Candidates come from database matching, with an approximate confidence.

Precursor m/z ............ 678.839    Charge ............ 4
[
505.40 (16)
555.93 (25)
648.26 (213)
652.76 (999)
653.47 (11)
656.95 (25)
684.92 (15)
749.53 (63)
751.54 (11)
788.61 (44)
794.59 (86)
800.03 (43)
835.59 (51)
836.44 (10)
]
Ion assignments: no ion series assigned
Likeliest peptide: IIEEAPATIATPAVFEH(cam)MEQC(cam)AVK (prob. 20%) or IIEEAPATIATPAVFEHM(cam)EQC(cam)AVK (prob. 5%)
The peaks do not settle the modification site.

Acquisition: The sample was prepared from Homo sapiens. Experimental condition: strain: 293T; material: cell lysate; extract: streptavidin affinity purification. Proteolytic enzyme: trypsin. Instrument for these spectra: LTQ Orbitrap Velos. MS2 resolution: low (0.5 m/z tolerance).